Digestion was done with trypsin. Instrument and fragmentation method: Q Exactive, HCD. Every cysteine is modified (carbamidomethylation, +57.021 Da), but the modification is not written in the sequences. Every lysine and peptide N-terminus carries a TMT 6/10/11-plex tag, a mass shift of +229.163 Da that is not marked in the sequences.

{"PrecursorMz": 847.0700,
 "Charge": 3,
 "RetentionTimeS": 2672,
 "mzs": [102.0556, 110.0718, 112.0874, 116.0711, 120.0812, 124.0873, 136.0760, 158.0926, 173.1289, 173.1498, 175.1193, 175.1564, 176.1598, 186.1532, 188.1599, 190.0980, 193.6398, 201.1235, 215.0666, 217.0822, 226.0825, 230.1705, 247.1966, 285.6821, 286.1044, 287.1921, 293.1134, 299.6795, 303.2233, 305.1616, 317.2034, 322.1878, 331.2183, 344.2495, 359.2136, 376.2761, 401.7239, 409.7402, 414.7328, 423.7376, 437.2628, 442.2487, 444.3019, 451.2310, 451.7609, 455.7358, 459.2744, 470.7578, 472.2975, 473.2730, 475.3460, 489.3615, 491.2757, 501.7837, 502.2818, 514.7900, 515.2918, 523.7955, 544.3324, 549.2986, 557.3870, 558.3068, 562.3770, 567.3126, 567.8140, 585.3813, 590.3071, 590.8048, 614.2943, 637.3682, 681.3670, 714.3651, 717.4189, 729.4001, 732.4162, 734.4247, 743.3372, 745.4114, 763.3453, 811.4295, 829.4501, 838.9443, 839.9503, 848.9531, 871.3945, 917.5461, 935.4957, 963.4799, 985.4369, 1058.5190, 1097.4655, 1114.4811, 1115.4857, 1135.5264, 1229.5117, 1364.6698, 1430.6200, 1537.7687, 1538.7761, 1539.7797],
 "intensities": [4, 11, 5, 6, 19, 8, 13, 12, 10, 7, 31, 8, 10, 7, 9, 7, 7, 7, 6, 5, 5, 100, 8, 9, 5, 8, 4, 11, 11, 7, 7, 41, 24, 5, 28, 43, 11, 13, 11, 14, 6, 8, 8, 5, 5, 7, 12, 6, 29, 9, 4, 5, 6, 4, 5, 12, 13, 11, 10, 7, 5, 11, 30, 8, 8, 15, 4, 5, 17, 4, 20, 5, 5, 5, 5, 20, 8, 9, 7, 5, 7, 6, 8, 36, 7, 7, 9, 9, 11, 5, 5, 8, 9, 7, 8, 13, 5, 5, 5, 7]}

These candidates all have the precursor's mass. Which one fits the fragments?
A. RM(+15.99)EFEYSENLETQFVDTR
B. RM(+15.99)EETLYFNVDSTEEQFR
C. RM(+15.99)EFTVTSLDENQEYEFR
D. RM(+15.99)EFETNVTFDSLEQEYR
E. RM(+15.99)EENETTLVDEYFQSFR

C fits best. b and y ions matched in the spectrum: 2 for A, 3 for B, 11 for C, 2 for D and 4 for E.

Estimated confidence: 0.99
Annotated peaks:
imm E: 102.06
imm R-NH3: 112.09
imm F: 120.08
imm Y: 136.08
y1-NH3: 158.09
y1: 175.12
b1(2+): 193.64
intact tag: 230.17
y2-NH3: 305.16
y2: 322.19
y3: 451.23
b5(2+): 455.74
b2-H2O: 515.29
b8-H2O(2+): 590.31
b8-H2O(2+) 13C: 590.80
y4: 614.29
y5: 743.34
y6: 871.39
y7: 985.44
y8-NH3: 1097.47
y8: 1114.48
y8 13C: 1115.49
y9: 1229.51